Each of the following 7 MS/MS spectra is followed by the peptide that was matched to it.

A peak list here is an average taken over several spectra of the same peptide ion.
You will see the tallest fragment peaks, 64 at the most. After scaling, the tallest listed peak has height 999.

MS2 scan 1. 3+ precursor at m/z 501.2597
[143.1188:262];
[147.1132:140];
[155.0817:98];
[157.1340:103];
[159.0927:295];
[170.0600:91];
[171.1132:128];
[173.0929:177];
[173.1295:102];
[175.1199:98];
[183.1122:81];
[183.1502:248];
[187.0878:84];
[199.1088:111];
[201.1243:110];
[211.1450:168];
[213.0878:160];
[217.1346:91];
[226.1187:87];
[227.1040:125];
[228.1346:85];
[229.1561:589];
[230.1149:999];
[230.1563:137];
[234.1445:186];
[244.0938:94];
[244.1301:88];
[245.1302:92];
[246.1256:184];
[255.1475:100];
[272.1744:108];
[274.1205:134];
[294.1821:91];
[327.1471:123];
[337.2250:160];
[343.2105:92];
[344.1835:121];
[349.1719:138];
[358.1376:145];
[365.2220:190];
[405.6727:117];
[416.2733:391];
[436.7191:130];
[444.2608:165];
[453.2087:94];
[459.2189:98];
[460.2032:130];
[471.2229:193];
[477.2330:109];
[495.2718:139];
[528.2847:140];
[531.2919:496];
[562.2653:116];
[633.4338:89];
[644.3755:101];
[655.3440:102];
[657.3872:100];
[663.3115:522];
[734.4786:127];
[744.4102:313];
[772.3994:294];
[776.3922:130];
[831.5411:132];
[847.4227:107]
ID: QDNLLAAIWQDSK
Confidence in the match: high
Runners-up: none found
Calculated mass: 1500.7573 Da | Bond coverage: 10 of 12 | Protein match: DNA mismatch repair protein MutS (mutS, P23909) | Residues: 129-141
Annotated peaks:
[143.1188:262] unknown;
[147.1132:140] y1;
[155.0817:98] unknown;
[157.1340:103] unknown;
[159.0927:295] imm W;
[170.0600:91] unknown;
[171.1132:128] unknown;
[173.0929:177] unknown;
[173.1295:102] unknown;
[175.1199:98] unknown;
[183.1122:81] unknown;
[183.1502:248] unknown;
[187.0878:84] unknown;
[199.1088:111] unknown;
[201.1243:110] unknown;
[211.1450:168] unknown;
[213.0878:160] unknown;
[217.1346:91] unknown;
[226.1187:87] unknown;
[227.1040:125] unknown;
[228.1346:85] unknown;
[229.1561:589] unknown;
[230.1149:999] y4-18^2+;
[230.1563:137] unknown;
[234.1445:186] y2;
[244.0938:94] b2;
[244.1301:88] unknown;
[245.1302:92] unknown;
[246.1256:184] unknown;
[255.1475:100] unknown;
[272.1744:108] unknown;
[274.1205:134] unknown;
[294.1821:91] unknown;
[327.1471:123] unknown;
[337.2250:160] unknown;
[343.2105:92] unknown;
[344.1835:121] unknown;
[349.1719:138] y3;
[358.1376:145] b3;
[365.2220:190] unknown;
[405.6727:117] unknown;
[416.2733:391] unknown;
[436.7191:130] unknown;
[444.2608:165] unknown;
[453.2087:94] b4-18;
[459.2189:98] y4-18;
[460.2032:130] y4-17;
[471.2229:193] b4;
[477.2330:109] y4;
[495.2718:139] unknown;
[528.2847:140] unknown;
[531.2919:496] unknown;
[562.2653:116] unknown;
[633.4338:89] unknown;
[644.3755:101] unknown;
[655.3440:102] b6;
[657.3872:100] unknown;
[663.3115:522] y5;
[734.4786:127] unknown;
[744.4102:313] unknown;
[772.3994:294] unknown;
[776.3922:130] y6;
[831.5411:132] unknown;
[847.4227:107] y7

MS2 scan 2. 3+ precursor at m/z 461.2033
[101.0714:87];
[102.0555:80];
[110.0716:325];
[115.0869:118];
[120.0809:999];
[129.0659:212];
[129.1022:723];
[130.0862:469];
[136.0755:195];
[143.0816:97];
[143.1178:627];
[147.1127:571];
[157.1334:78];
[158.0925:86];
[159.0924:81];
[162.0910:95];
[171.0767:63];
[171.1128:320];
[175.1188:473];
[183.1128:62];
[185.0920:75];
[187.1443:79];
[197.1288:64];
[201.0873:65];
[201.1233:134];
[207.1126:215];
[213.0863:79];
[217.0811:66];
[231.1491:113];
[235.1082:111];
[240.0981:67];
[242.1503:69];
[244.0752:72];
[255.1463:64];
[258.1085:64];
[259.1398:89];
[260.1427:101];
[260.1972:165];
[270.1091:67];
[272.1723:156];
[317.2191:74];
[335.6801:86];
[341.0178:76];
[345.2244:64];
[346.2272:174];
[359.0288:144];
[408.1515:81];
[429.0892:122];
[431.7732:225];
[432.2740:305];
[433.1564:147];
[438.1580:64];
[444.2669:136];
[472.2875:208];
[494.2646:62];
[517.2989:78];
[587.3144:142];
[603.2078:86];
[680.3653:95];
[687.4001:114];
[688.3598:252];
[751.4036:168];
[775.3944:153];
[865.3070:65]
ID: Q(-17.03)C(+57.02)GHHFDAEGIK
Confidence in the match: fairly high
Runners-up: none found
Calculated mass: 1380.5881 Da | Bond coverage: 5 of 11 | Protein match: Uncharacterized protein YbjD (ybjD, P75828) | Residues: 399-410
Annotated peaks:
[101.0714:87] unknown;
[102.0555:80] imm E;
[110.0716:325] imm H;
[115.0869:118] unknown;
[120.0809:999] imm F;
[129.0659:212] unknown;
[129.1022:723] y1-18;
[130.0862:469] y1-17;
[136.0755:195] unknown;
[143.0816:97] unknown;
[143.1178:627] unknown;
[147.1127:571] y1;
[157.1334:78] unknown;
[158.0925:86] unknown;
[159.0924:81] unknown;
[162.0910:95] unknown;
[171.0767:63] unknown;
[171.1128:320] unknown;
[175.1188:473] unknown;
[183.1128:62] unknown;
[185.0920:75] unknown;
[187.1443:79] unknown;
[197.1288:64] unknown;
[201.0873:65] unknown;
[201.1233:134] unknown;
[207.1126:215] unknown;
[213.0863:79] unknown;
[217.0811:66] unknown;
[231.1491:113] unknown;
[235.1082:111] unknown;
[240.0981:67] internal AEG-18;
[242.1503:69] unknown;
[244.0752:72] a2;
[255.1463:64] unknown;
[258.1085:64] internal AEG;
[259.1398:89] unknown;
[260.1427:101] unknown;
[260.1972:165] y2;
[270.1091:67] unknown;
[272.1723:156] unknown;
[317.2191:74] y3;
[335.6801:86] unknown;
[341.0178:76] unknown;
[345.2244:64] unknown;
[346.2272:174] unknown;
[359.0288:144] unknown;
[408.1515:81] unknown;
[429.0892:122] unknown;
[431.7732:225] unknown;
[432.2740:305] unknown;
[433.1564:147] b7^2+;
[438.1580:64] unknown;
[444.2669:136] unknown;
[472.2875:208] unknown;
[494.2646:62] unknown;
[517.2989:78] y5;
[587.3144:142] unknown;
[603.2078:86] b5;
[680.3653:95] unknown;
[687.4001:114] unknown;
[688.3598:252] unknown;
[751.4036:168] unknown;
[775.3944:153] unknown;
[865.3070:65] b7

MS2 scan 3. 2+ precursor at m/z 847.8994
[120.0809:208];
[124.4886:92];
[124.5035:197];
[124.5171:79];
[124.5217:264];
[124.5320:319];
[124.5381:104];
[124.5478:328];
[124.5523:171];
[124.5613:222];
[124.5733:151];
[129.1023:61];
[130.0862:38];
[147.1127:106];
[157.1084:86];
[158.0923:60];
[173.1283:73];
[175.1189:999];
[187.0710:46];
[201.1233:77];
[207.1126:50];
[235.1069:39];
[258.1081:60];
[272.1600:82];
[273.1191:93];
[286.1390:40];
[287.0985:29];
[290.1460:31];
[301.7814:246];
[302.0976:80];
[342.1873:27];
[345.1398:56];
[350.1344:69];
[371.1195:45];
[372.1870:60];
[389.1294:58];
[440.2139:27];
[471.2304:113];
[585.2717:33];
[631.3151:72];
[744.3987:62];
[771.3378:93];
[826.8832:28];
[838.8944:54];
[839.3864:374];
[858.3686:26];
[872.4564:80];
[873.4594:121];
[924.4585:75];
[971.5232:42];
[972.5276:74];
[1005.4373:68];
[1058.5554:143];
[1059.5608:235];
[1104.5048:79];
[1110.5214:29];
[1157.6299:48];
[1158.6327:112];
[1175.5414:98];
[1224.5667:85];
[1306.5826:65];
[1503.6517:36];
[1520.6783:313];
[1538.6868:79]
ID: RANENGESFVAMVDR
Confidence in the match: high
Runners-up: none found
Calculated mass: 1693.7842 Da | Bond coverage: 12 of 14 | Protein match: Cysteine--tRNA ligase (cysS, P21888) | Residues: 77-91
Annotated peaks:
[120.0809:208] imm F;
[124.4886:92] unknown;
[124.5035:197] unknown;
[124.5171:79] unknown;
[124.5217:264] unknown;
[124.5320:319] unknown;
[124.5381:104] unknown;
[124.5478:328] unknown;
[124.5523:171] unknown;
[124.5613:222] unknown;
[124.5733:151] unknown;
[129.1023:61] unknown;
[130.0862:38] unknown;
[147.1127:106] unknown;
[157.1084:86] y1-18;
[158.0923:60] y1-17;
[173.1283:73] unknown;
[175.1189:999] y1;
[187.0710:46] internal GE;
[201.1233:77] unknown;
[207.1126:50] internal SF-28;
[235.1069:39] internal SF;
[258.1081:60] unknown;
[272.1600:82] unknown;
[273.1191:93] y2-17;
[286.1390:40] unknown;
[287.0985:29] unknown;
[290.1460:31] y2;
[301.7814:246] unknown;
[302.0976:80] unknown;
[342.1873:27] b3;
[345.1398:56] unknown;
[350.1344:69] unknown;
[371.1195:45] unknown;
[372.1870:60] y3-17;
[389.1294:58] unknown;
[440.2139:27] unknown;
[471.2304:113] b4;
[585.2717:33] b5;
[631.3151:72] unknown;
[744.3987:62] unknown;
[771.3378:93] b7;
[826.8832:28] unknown;
[838.8944:54] precursor-18^2+;
[839.3864:374] precursor-17^2+;
[858.3686:26] b8;
[872.4564:80] unknown;
[873.4594:121] unknown;
[924.4585:75] y8;
[971.5232:42] unknown;
[972.5276:74] unknown;
[1005.4373:68] b9;
[1058.5554:143] unknown;
[1059.5608:235] unknown;
[1104.5048:79] b10;
[1110.5214:29] y10;
[1157.6299:48] unknown;
[1158.6327:112] unknown;
[1175.5414:98] b11;
[1224.5667:85] y11;
[1306.5826:65] b12;
[1503.6517:36] b14-17;
[1520.6783:313] b14;
[1538.6868:79] y14

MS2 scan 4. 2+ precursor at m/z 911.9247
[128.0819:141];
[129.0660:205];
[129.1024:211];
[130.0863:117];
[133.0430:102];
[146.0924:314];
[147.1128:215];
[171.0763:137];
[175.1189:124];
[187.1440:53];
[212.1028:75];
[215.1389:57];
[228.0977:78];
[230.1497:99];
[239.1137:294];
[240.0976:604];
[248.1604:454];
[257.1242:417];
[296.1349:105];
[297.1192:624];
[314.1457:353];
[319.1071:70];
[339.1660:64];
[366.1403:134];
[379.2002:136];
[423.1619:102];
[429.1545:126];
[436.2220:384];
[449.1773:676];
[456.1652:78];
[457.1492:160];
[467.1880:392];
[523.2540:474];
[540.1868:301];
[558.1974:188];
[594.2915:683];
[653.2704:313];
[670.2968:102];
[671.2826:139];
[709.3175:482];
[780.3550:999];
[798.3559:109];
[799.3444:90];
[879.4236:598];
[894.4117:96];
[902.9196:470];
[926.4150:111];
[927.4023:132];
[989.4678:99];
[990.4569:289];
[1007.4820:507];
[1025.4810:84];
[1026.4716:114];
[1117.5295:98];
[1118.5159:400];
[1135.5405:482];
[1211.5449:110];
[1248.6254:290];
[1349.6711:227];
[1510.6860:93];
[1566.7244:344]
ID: QQGC(+57.02)TLQQVADASGMTK
Confidence in the match: high
Runners-up: none found
Calculated mass: 1821.8349 Da | Bond coverage: 15 of 16 | Protein match: Trifunctional NAD biosynthesis/regulator protein NadR (nadR, P27278) | Residues: 13-29
Annotated peaks:
[128.0819:141] unknown;
[129.0660:205] unknown;
[129.1024:211] y1-18;
[130.0863:117] y1-17;
[133.0430:102] imm C(cam);
[146.0924:314] unknown;
[147.1128:215] y1;
[171.0763:137] unknown;
[175.1189:124] unknown;
[187.1440:53] internal TL-28;
[212.1028:75] unknown;
[215.1389:57] internal TL;
[228.0977:78] unknown;
[230.1497:99] y2-18;
[239.1137:294] b2-18;
[240.0976:604] b2-17;
[248.1604:454] y2;
[257.1242:417] b2;
[296.1349:105] b3-18;
[297.1192:624] b3-17;
[314.1457:353] b3;
[319.1071:70] internal GC(+57.02)T;
[339.1660:64] unknown;
[366.1403:134] unknown;
[379.2002:136] y3;
[423.1619:102] unknown;
[429.1545:126] unknown;
[436.2220:384] y4;
[449.1773:676] unknown;
[456.1652:78] b4-18;
[457.1492:160] b4-17;
[467.1880:392] unknown;
[523.2540:474] y5;
[540.1868:301] unknown;
[558.1974:188] b5-17;
[594.2915:683] y6;
[653.2704:313] unknown;
[670.2968:102] b6-18;
[671.2826:139] b6-17;
[709.3175:482] y7;
[780.3550:999] y8;
[798.3559:109] b7-18;
[799.3444:90] b7-17;
[879.4236:598] y9;
[894.4117:96] unknown;
[902.9196:470] precursor-18^2+;
[926.4150:111] b8-18;
[927.4023:132] b8-17;
[989.4678:99] y10-18;
[990.4569:289] y10-17;
[1007.4820:507] y10;
[1025.4810:84] b9-18;
[1026.4716:114] b9-17;
[1117.5295:98] y11-18;
[1118.5159:400] y11-17;
[1135.5405:482] y11;
[1211.5449:110] b11-18;
[1248.6254:290] y12;
[1349.6711:227] y13;
[1510.6860:93] unknown;
[1566.7244:344] y15

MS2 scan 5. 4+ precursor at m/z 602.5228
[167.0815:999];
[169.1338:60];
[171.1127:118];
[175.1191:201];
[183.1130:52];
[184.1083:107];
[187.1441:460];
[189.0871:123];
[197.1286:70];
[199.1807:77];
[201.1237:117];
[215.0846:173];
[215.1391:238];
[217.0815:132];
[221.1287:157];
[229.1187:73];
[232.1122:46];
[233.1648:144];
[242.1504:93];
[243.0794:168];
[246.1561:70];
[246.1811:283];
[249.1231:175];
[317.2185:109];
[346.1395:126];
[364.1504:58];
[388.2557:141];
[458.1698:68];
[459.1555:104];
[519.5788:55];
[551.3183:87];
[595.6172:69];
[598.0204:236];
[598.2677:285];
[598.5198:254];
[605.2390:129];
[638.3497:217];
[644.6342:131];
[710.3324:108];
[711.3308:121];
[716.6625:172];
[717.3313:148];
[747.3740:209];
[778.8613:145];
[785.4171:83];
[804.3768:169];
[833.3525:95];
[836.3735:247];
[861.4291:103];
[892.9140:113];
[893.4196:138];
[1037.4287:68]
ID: QMDTFIDHDRDM(+15.99)TFSYAAVK
Confidence in the match: high
Runners-up: none found
Calculated mass: 2406.0620 Da | Bond coverage: 12 of 19 | Protein match: Ribonucleoside-diphosphate reductase 1 subunit alpha (nrdA, P00452) | Residues: 130-149
Annotated peaks:
[167.0815:999] unknown;
[169.1338:60] unknown;
[171.1127:118] unknown;
[175.1191:201] unknown;
[183.1130:52] unknown;
[184.1083:107] unknown;
[187.1441:460] unknown;
[189.0871:123] unknown;
[197.1286:70] unknown;
[199.1807:77] unknown;
[201.1237:117] unknown;
[215.0846:173] unknown;
[215.1391:238] unknown;
[217.0815:132] unknown;
[221.1287:157] unknown;
[229.1187:73] unknown;
[232.1122:46] a2;
[233.1648:144] unknown;
[242.1504:93] internal AAV;
[243.0794:168] b2-17;
[246.1561:70] unknown;
[246.1811:283] y2;
[249.1231:175] unknown;
[317.2185:109] y3;
[346.1395:126] internal DTF-18;
[364.1504:58] internal DTF;
[388.2557:141] y4;
[458.1698:68] b4-18;
[459.1555:104] b4-17;
[519.5788:55] y13^3+;
[551.3183:87] y5;
[595.6172:69] y15^3+;
[598.0204:236] precursor-18^4+;
[598.2677:285] precursor-17^4+;
[598.5198:254] precursor-17^4+ M+1;
[605.2390:129] b5-18;
[638.3497:217] y6;
[644.6342:131] y16^3+;
[710.3324:108] y12^2+;
[711.3308:121] unknown;
[716.6625:172] y18^3+;
[717.3313:148] unknown;
[747.3740:209] unknown;
[778.8613:145] y13^2+;
[785.4171:83] y7;
[804.3768:169] y14-64^2+;
[833.3525:95] b7-18;
[836.3735:247] y14^2+;
[861.4291:103] unknown;
[892.9140:113] y15^2+;
[893.4196:138] y15^2+ M+1;
[1037.4287:68] b17-17^2+

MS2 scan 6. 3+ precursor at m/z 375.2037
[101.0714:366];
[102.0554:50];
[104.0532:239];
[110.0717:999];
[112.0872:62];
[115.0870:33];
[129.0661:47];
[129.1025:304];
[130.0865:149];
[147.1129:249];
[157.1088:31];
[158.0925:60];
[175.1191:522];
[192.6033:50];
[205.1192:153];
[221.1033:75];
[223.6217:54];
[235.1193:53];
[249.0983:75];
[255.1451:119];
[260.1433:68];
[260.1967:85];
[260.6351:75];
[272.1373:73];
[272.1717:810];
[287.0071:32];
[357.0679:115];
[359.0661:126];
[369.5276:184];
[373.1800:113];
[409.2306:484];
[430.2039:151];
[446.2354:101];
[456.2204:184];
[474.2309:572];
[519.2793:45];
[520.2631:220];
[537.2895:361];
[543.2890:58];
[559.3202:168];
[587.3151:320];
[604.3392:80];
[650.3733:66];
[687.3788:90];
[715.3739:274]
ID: RDTTLQHPR
Confidence in the match: high
Runners-up: none found
Calculated mass: 1122.5894 Da | Bond coverage: 7 of 8 | Protein match: Formate dehydrogenase-O major subunit (fdoG, P32176) | Residues: 350-358
Annotated peaks:
[101.0714:366] imm Q;
[102.0554:50] unknown;
[104.0532:239] unknown;
[110.0717:999] imm H;
[112.0872:62] imm R-17;
[115.0870:33] unknown;
[129.0661:47] unknown;
[129.1025:304] unknown;
[130.0865:149] unknown;
[147.1129:249] unknown;
[157.1088:31] y1-18;
[158.0925:60] y1-17;
[175.1191:522] y1;
[192.6033:50] unknown;
[205.1192:153] y3^2+;
[221.1033:75] unknown;
[223.6217:54] unknown;
[235.1193:53] internal HP;
[249.0983:75] unknown;
[255.1451:119] y2-17;
[260.1433:68] unknown;
[260.1967:85] unknown;
[260.6351:75] y4-17^2+;
[272.1373:73] b2;
[272.1717:810] y2;
[287.0071:32] unknown;
[357.0679:115] unknown;
[359.0661:126] unknown;
[369.5276:184] precursor-17^3+;
[373.1800:113] b3;
[409.2306:484] y3;
[430.2039:151] unknown;
[446.2354:101] a4;
[456.2204:184] b4-18;
[474.2309:572] b4;
[519.2793:45] y4-18;
[520.2631:220] y4-17;
[537.2895:361] y4;
[543.2890:58] unknown;
[559.3202:168] a5;
[587.3151:320] b5;
[604.3392:80] unknown;
[650.3733:66] y5;
[687.3788:90] a6;
[715.3739:274] b6

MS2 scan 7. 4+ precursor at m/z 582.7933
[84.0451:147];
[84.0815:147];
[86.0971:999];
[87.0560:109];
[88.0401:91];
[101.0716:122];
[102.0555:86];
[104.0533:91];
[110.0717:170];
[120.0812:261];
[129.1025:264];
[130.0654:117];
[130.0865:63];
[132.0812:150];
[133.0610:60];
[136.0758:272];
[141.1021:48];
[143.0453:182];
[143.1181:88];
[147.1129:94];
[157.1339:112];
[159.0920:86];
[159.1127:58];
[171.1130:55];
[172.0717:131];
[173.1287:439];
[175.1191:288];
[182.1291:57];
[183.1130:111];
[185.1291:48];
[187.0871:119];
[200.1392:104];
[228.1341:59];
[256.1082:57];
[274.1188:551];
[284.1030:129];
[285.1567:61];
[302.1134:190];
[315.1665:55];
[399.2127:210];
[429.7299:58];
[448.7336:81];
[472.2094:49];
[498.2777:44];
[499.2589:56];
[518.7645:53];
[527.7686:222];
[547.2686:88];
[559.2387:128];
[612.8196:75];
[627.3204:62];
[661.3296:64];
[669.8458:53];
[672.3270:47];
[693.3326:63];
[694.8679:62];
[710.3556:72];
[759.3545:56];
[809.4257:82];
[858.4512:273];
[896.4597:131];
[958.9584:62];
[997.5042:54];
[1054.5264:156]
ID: QVALDQQQRPIEYSISHC(+57.02)R
Confidence in the match: fairly high
Runners-up: none found
Calculated mass: 2327.1441 Da | Bond coverage: 8 of 18 | Protein match: HTH-type transcriptional regulator GgaR (ggaR, P0ACM5) | Residues: 220-238
Annotated peaks:
[84.0451:147] imm E-18;
[84.0815:147] unknown;
[86.0971:999] imm L/I;
[87.0560:109] unknown;
[88.0401:91] imm D;
[101.0716:122] a1;
[102.0555:86] imm E;
[104.0533:91] unknown;
[110.0717:170] imm H;
[120.0812:261] unknown;
[129.1025:264] unknown;
[130.0654:117] unknown;
[130.0865:63] unknown;
[132.0812:150] unknown;
[133.0610:60] unknown;
[136.0758:272] imm Y;
[141.1021:48] unknown;
[143.0453:182] unknown;
[143.1181:88] unknown;
[147.1129:94] unknown;
[157.1339:112] unknown;
[159.0920:86] unknown;
[159.1127:58] unknown;
[171.1130:55] unknown;
[172.0717:131] unknown;
[173.1287:439] unknown;
[175.1191:288] y1;
[182.1291:57] unknown;
[183.1130:111] unknown;
[185.1291:48] unknown;
[187.0871:119] y4^3+;
[200.1392:104] a2;
[228.1341:59] b2;
[256.1082:57] unknown;
[274.1188:551] unknown;
[284.1030:129] unknown;
[285.1567:61] unknown;
[302.1134:190] unknown;
[315.1665:55] unknown;
[399.2127:210] unknown;
[429.7299:58] unknown;
[448.7336:81] unknown;
[472.2094:49] y3;
[498.2777:44] unknown;
[499.2589:56] unknown;
[518.7645:53] unknown;
[527.7686:222] unknown;
[547.2686:88] unknown;
[559.2387:128] y4;
[612.8196:75] unknown;
[627.3204:62] unknown;
[661.3296:64] unknown;
[669.8458:53] unknown;
[672.3270:47] y5;
[693.3326:63] unknown;
[694.8679:62] b12-18^2+;
[710.3556:72] unknown;
[759.3545:56] y6;
[809.4257:82] unknown;
[858.4512:273] unknown;
[896.4597:131] unknown;
[958.9584:62] y15^2+;
[997.5042:54] b17^2+;
[1054.5264:156] unknown

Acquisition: Sample from Escherichia coli. The technique used to fragment the peptides was HCD.